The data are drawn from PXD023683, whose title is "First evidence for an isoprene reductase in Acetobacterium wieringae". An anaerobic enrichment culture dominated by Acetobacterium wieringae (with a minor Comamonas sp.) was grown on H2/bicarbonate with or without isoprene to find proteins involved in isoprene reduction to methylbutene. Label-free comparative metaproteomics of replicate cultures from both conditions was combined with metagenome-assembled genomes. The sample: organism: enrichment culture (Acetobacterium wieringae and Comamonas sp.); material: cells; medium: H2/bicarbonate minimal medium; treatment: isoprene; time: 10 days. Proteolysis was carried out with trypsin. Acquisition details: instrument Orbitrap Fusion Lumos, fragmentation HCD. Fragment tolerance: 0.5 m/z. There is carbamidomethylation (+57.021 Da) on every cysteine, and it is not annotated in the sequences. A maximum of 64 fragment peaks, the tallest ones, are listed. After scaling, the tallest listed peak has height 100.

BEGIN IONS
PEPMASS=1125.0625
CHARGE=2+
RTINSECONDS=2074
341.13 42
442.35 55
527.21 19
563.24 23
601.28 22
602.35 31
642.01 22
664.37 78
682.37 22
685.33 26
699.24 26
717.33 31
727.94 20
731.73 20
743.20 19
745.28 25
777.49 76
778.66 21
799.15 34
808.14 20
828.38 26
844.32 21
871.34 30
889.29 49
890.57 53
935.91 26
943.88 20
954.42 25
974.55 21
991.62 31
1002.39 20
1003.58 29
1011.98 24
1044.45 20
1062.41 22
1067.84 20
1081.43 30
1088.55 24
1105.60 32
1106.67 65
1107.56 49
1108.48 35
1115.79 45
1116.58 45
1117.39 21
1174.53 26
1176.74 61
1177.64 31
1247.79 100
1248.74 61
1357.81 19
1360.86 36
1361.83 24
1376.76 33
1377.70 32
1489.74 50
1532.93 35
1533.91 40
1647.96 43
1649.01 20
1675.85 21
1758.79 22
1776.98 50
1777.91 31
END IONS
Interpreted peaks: 602.35 b6, 664.37 y6, 699.24 b7-H2O, 717.33 b7, 777.49 y7, 778.66 y7 isotope, 871.34 b9-H2O, 889.29 b9 or y17++, 890.57 y8, 974.55 a10, 991.62 y9, 1002.39 b10, 1105.60 y10, 1176.74 y11, 1177.64 y11 isotope, 1247.79 y12, 1248.74 y12 isotope, 1360.86 y13, 1361.83 y13 isotope, 1532.93 y15, 1533.91 y15 isotope, 1647.96 y16, 1649.01 y16 isotope, 1776.98 y17, 1777.91 y17 isotope
Suggested sequence: LGSSQEDGDIAANTILTTDTVK (prob. 0.99)
Error: +1.5 ppm; Explained intensity: 48%; Observed mass: 2248.110 Da; Stretches of unproven order: L1-Q5, G8-D9, T17-K22